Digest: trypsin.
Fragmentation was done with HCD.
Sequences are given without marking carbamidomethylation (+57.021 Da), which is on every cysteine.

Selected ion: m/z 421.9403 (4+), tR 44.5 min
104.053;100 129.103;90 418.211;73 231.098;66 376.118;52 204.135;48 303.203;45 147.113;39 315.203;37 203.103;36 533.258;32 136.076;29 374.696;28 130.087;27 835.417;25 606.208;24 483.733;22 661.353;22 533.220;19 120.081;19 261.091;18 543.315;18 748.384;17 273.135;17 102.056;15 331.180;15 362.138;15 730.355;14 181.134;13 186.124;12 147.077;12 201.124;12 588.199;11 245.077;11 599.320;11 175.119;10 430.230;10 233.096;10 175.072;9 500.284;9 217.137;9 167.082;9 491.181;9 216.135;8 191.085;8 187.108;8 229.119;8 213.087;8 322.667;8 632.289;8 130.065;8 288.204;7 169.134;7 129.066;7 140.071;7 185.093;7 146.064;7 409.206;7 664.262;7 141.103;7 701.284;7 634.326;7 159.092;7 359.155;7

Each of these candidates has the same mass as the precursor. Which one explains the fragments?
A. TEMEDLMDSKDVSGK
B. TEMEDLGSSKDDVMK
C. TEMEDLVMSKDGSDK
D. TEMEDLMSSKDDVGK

D, namely TEMEDLMSSKDDVGK. Looking at matched b and y ions, we get 9 for A, 6 for B, 6 for C and 15 for D.

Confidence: secure, 99%
What each peak is:
  102.056 imm. E
  104.053 imm. M
  129.103 y1-H2O
  130.087 y1-NH3
  147.077 int. SS-CO
  147.113 y1
  175.072 int. SS
  186.124 y2-H2O
  187.108 y2-NH3
  201.124 int. DL-CO
  203.103 a2
  204.135 y2
  213.087 b2-H2O
  216.135 int. SK
  229.119 int. DL
  231.098 b2
  233.096 int. EM-CO
  245.077 int. ED
  261.091 int. EM
  303.203 y3
  322.667 y6-NH3^2
  331.180 y6^2
  359.155 int. KDD
  362.138 b3
  374.696 y7^2
  376.118 int. MED
  409.206 y8-H2O^2
  418.211 y8^2
  483.733 y9^2
  491.181 b4
  533.258 y5
  588.199 b5-H2O
  606.208 b5
  661.353 y6
  701.284 b6-H2O
  748.384 y7
  835.417 y8